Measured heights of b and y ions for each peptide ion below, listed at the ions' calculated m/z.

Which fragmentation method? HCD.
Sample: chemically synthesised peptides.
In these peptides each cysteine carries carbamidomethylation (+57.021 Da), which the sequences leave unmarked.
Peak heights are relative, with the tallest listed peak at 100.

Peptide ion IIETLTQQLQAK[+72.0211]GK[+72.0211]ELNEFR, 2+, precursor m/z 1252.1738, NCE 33
175.119[21.4] <y1>
227.175[30.5] <b2>
322.187[31.2] <y2>
356.218[14.2] <b3>
451.230[14.7] <y3>
457.266[29.4] <b4>
565.273[28.3] <y4>
570.350[8.3] <b5>
671.397[8.4] <b6>
678.357[31.2] <y5>
799.456[4.5] <b7>
807.400[36.6] <y6>
927.515[13.5] <b8>
1007.516[17.7] <y7>
1040.599[7.3] <b9>
1064.537[100.0] <y8>
1239.694[2.5] <b11>
1264.653[59.4] <y9>
1335.690[72.9] <y10>
1463.749[66.8] <y11>
1576.833[49.7] <y12>
1704.891[26.9] <y13>
1832.950[14.6] <y14>
1933.998[16.9] <y15>

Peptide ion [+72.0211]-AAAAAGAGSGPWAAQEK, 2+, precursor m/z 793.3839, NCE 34
147.113[100.0] <y1>
276.155[66.8] <y2>
286.140[29.8] <b3>
357.177[30.3] <b4>
404.214[27.6] <y3>
1182.554[86.1] <b14>
1310.612[50.4] <b15>
1439.655[25.1] <b16>

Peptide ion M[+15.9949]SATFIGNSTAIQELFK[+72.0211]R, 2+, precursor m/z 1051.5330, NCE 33
175.119[20.1] <y1>
235.075[29.8] <b2>
306.112[13.0] <b3>
375.235[8.2] <y2>
407.159[10.0] <b4>
522.303[10.9] <y3>
554.228[4.3] <b5>
635.388[12.1] <y4>
764.430[8.0] <y5>
892.489[21.3] <y6>
1005.573[12.6] <y7>
1076.610[13.6] <y8>
1177.658[15.0] <y9>
1264.690[21.5] <y10>
1378.733[15.6] <y11>
1435.754[100.0] <y12>
1548.838[31.0] <y13>
1695.906[10.5] <y14>
1796.954[8.5] <y15>

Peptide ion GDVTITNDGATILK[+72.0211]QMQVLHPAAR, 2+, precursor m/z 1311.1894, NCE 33
175.119[15.2] <y1>
246.156[6.8] <y2>
272.124[9.3] <b3>
317.193[5.8] <y3>
373.172[25.0] <b4>
414.246[100.0] <y4>
486.256[5.0] <b5>
551.305[36.7] <y5>
664.389[25.0] <y6>
763.457[19.9] <y7>
891.516[9.9] <y8>
903.506[5.3] <y16++>
1022.556[21.0] <y9>
1150.615[34.3] <y10>
1350.731[32.0] <y11>
1463.815[29.1] <y12>
1576.899[13.5] <y13>
1677.947[14.1] <y14>
1806.005[13.2] <y16>
1921.032[5.0] <y17>

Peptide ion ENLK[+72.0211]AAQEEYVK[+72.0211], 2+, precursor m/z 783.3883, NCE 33
219.134[2.4] <y1>
244.093[40.0] <b2>
357.177[10.0] <b3>
557.293[3.0] <b4>
605.304[2.4] <y9++>
610.308[8.3] <y4>
628.330[3.0] <b5>
739.351[15.6] <y5>
867.409[12.7] <y6>
938.447[53.8] <y7>
1009.484[100.0] <y8>
1209.600[32.7] <y9>
1322.684[8.5] <y10>

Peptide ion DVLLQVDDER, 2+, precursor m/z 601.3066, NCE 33
175.119[14.0] <y1>
215.103[98.4] <b2>
304.162[64.4] <y2>
328.187[55.3] <b3>
381.175[2.8] <y6++>
419.188[20.2] <y3>
437.717[2.4] <y7++>
441.271[7.1] <b4>
534.215[25.9] <y4>
569.329[1.6] <b5>
633.284[60.8] <y5>
761.342[100.0] <y6>
874.427[94.6] <y7>
987.511[46.7] <y8>

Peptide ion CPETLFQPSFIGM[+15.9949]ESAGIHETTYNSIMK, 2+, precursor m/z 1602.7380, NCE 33
147.113[14.1] <y1>
387.133[17.8] <b3>
592.312[18.5] <y5>
748.333[35.5] <b6>
755.376[24.5] <y6>
856.423[41.3] <y7>
957.471[50.2] <y8>
1086.514[50.3] <y9>
1223.573[100.0] <y10>

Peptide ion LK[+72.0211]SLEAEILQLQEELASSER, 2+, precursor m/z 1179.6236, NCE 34
175.119[65.8] <y1>
314.207[67.0] <b2>
391.194[16.3] <y3>
401.239[47.8] <b3>
478.226[29.5] <y4>
549.263[38.4] <y5>
662.347[24.1] <y6>
791.389[23.4] <y7>
843.446[12.6] <b7>
920.432[23.6] <y8>
1048.491[55.7] <y9>
1161.575[75.1] <y10>
1289.633[62.1] <y11>
1402.717[100.0] <y12>
1515.801[46.1] <y13>
1644.844[17.9] <y14>
1715.881[29.6] <y15>
1844.924[15.2] <y16>

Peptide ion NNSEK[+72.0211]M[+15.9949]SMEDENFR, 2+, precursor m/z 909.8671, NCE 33
175.119[64.9] <y1>
229.093[62.2] <b2>
316.125[11.7] <b3>
322.187[19.9] <y2>
436.230[31.3] <y3>
445.168[12.4] <b4>
565.273[50.9] <y4>
680.300[26.3] <y5>
809.342[49.4] <y6>
940.383[38.3] <y7>
1027.415[100.0] <y8>
1174.450[46.9] <y9>
1374.566[21.1] <y10>

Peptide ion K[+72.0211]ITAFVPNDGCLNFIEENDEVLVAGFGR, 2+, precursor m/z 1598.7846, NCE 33
175.119[46.8] <y1>
314.207[34.6] <b2>
415.255[23.7] <b3>
436.230[36.3] <y4>
507.267[100.0] <y5>
606.336[21.1] <y6>
719.420[45.9] <y7>
947.531[30.0] <y9>
1434.686[31.0] <y13>
1694.838[24.2] <y15>

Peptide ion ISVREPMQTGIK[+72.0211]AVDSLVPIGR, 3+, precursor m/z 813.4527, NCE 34
175.119[9.9] <y1>
201.123[5.3] <b2>
221.642[2.0] <y4++>
232.140[7.4] <y2>
300.192[1.5] <b3>
345.224[2.8] <y3>
371.235[12.2] <y7++>
442.277[100.0] <y4>
456.293[4.0] <b4>
471.247[1.5] <b8++>
521.771[1.1] <b9++>
541.346[28.5] <y5>
550.282[8.1] <b10++>
585.336[7.7] <b5>
606.824[3.0] <b11++>
654.430[15.0] <y6>
682.388[1.3] <b6>
706.882[9.1] <b12++>
741.462[45.8] <y7>
742.401[5.6] <b13++>
791.935[0.9] <b14++>
813.465[6.5] <y15++>
849.448[0.8] <b15++>
856.489[64.3] <y8>
892.964[0.8] <b16++>
941.487[18.0] <b8>
955.557[47.2] <y9>
1026.594[56.5] <y10>
1042.535[8.1] <b9>
1070.083[0.8] <y19++>
1099.556[39.7] <b10>
1163.133[1.2] <y21++>
1212.641[45.8] <b11>
1226.710[27.3] <y11>
1339.794[2.6] <y12>
1396.816[4.5] <y13>
1412.757[8.4] <b12>
1483.794[6.2] <b13>
1497.864[1.8] <y14>
1582.862[0.8] <b14>
1697.889[1.1] <b15>

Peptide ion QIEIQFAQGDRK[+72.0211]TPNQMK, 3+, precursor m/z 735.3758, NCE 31
147.113[82.7] <y1>
242.150[52.7] <b2>
278.153[24.6] <y2>
371.193[27.0] <b3>
406.212[4.3] <y3>
484.277[3.6] <b4>
617.308[27.5] <y5>
623.814[18.2] <y10++>
643.828[2.2] <b11++>
687.843[22.4] <y11++>
718.355[96.6] <y6>
723.362[31.2] <y12++>
759.404[2.1] <b6>
796.896[69.9] <y13++>
860.925[63.1] <y14++>
917.467[22.5] <y15++>
918.471[19.3] <y7>
958.499[4.0] <b8>
981.989[100.0] <y16++>
1029.507[8.1] <b17++>
1038.531[1.9] <y17++>
1130.548[2.0] <b10>
1246.621[3.8] <y10>
1374.679[3.3] <y11>

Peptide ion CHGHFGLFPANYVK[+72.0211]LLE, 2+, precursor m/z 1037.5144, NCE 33
148.060[23.9] <y1>
261.145[61.8] <y2>
355.118[88.8] <b3>
374.229[11.1] <y3>
574.345[16.8] <y4>
696.267[100.0] <b6>